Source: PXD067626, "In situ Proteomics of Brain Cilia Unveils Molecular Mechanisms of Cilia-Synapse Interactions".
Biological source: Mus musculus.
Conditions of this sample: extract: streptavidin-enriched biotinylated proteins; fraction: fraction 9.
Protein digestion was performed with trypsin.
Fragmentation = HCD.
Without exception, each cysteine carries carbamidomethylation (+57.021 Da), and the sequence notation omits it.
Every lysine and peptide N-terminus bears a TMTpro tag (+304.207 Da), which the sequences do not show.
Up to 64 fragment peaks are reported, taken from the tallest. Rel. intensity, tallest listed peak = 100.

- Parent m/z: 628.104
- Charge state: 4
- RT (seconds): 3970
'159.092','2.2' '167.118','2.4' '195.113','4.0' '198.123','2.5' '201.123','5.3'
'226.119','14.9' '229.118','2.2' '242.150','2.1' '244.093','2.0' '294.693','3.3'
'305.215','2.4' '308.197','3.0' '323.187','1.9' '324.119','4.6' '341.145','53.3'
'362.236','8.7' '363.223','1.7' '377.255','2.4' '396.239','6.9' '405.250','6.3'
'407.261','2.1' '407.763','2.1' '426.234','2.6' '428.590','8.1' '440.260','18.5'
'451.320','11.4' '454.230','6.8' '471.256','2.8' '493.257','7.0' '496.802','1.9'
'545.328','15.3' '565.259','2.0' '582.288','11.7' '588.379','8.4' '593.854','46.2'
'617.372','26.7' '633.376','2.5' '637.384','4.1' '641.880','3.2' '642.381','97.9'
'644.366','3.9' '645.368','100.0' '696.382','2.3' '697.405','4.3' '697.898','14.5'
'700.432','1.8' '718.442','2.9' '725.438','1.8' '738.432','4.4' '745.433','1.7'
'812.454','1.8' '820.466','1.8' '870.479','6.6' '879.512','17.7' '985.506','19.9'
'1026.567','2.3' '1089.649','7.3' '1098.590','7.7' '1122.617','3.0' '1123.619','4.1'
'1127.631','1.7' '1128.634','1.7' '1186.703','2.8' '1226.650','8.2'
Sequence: GPWPQDLQPPPLPGHHK
Confidence: confident
Mods: only the fixed ones | Monoisotopic mass: 2508.3887 Da | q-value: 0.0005 | Protein: Spectrin beta chain (Sptb, Q3UGX2) | Residues: 2120-2136 | Observed mass: 2508.387 Da | Residues whose order the peaks leave open: P2-W3, P4-Q5, P13-G14
Identified fragments: 451.32 (y1 +K) | 588.38 (y2 +H) | 294.69 (y2^2) | 725.44 (y3 +H) | 363.22 (y3^2) | 879.51 (y5 +PG) | 440.26 (y5^2) | 496.80 (y6^2 +L) | 1089.65 (y7 +P) | 545.33 (y7^2) | 1186.70 (y8 +P) | 593.85 (y8^2) | 396.24 (y8^3) | 642.38 (y9^2 +P) | 428.59 (y9^3) | 820.47 (y12^2 +DLQ) | 362.24 (b1 +G) | 645.37 (b3 +PW) | 870.48 (b5 +PQ) | 985.51 (b6 +D) | 1098.59 (b7 +L) | 1226.65 (b8 +Q) | 697.90 (y10-17^2) | 617.37 (a3) | 167.12 (internal-PP-28) | 195.11 (internal-PP) | 198.12 (internal-PQ-28) | 201.12 (internal-DL-28) | 226.12 (internal-PQ) | 229.12 (internal-DL) | 242.15 (internal-LQ) | 244.09 (internal-QD) | 308.20 (internal-PPL) | 341.15 (internal-PQD) | 405.25 (internal-PPPL) | 454.23 (internal-PQDL) | 582.29 (internal-PQDLQ) | 159.09 (Imm-W) | 305.22 (whole tag)